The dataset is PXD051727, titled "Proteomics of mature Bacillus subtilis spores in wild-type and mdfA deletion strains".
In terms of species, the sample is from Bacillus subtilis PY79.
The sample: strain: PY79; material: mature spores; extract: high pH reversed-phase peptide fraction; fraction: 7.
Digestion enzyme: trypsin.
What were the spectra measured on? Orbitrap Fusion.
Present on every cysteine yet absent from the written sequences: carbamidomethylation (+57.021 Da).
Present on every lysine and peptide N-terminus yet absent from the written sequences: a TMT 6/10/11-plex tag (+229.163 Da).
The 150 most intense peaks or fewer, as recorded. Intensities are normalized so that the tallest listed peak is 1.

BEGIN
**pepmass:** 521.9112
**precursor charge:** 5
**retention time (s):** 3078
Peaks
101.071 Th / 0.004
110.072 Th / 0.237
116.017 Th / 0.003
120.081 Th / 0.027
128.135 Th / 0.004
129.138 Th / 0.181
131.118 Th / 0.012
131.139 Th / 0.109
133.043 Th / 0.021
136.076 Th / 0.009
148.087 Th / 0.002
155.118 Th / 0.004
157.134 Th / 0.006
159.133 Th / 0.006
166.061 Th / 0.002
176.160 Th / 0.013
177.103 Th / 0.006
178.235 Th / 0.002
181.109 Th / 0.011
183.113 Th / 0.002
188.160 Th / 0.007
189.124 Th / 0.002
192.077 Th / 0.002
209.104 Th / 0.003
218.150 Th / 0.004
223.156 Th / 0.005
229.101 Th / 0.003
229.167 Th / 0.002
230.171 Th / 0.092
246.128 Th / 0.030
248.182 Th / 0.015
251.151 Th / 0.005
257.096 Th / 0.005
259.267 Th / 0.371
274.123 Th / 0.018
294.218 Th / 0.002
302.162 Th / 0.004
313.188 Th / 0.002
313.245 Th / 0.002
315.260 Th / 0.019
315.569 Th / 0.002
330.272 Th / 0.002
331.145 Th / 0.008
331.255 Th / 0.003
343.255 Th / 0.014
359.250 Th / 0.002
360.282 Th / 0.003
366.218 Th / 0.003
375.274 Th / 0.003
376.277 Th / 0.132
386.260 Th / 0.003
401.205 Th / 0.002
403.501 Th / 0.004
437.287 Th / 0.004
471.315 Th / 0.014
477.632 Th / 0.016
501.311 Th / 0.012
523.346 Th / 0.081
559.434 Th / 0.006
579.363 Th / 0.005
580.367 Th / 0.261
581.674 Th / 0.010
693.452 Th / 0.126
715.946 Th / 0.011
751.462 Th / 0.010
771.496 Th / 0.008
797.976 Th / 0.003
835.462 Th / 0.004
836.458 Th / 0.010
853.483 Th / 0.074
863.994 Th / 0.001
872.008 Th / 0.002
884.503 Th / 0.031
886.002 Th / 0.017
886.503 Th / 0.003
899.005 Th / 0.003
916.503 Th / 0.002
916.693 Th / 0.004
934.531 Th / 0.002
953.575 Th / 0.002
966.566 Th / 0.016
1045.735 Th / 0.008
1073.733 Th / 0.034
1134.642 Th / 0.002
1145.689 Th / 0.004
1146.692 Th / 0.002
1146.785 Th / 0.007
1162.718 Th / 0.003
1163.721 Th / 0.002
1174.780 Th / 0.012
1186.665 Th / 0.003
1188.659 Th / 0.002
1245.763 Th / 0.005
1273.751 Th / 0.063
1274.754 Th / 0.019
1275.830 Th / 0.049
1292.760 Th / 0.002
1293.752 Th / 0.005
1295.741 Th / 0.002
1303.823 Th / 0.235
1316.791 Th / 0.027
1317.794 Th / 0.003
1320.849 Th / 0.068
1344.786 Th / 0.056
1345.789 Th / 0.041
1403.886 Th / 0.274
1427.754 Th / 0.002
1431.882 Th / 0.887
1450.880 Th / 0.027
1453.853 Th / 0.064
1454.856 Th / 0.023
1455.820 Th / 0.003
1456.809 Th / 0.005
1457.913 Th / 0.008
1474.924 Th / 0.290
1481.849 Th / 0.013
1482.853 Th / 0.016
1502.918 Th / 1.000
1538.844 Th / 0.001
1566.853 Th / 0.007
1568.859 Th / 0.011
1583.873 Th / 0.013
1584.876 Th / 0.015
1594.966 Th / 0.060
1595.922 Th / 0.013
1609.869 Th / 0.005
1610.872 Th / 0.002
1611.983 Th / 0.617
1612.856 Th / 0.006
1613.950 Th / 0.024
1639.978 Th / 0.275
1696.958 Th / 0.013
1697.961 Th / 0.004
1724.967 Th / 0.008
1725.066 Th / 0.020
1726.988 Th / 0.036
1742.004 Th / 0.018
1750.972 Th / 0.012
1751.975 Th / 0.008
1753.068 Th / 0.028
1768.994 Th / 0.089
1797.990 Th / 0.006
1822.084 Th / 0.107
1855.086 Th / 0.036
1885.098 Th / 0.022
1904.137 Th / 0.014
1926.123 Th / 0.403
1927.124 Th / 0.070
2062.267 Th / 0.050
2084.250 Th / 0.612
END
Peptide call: KKETEQAHLCLGFK (0.99)
Precursor mass error: -1.4 ppm
Backbone bonds with an ion: 12 of 13
Protein: Uncharacterized zinc protease YmxG (ymxG, Q04805)
Taxon: Bacillus subtilis
Order taken from the database: G12-F13
Peak identities:
imm Q 101.07
imm H 110.07
imm F 120.08
tag reporter 128.14
tag reporter 129.14
tag reporter 131.14
imm C(cam) 133.04
int AH-CO 181.11
int AH 209.10
int HL-CO 223.16
intact tag 230.17
int LC-CO 246.13
int HL 251.15
int LC 274.12
b1^2 294.22
b2^3 315.57
int CLG 331.15
y1-NH3 359.25
y1 376.28
a1 559.43
y3 580.37
y4 693.45
y5-NH3 836.46
y5 853.48
a2 916.69
y6 966.57
a3 1045.74
b3 1073.73
a4 1146.79
b4 1174.78
a5 1275.83
b5 1303.82
a6 1403.89
b6 1431.88
a7 1474.92
b7 1502.92
a8 1611.98
b8 1639.98
a9 1725.07
b9 1753.07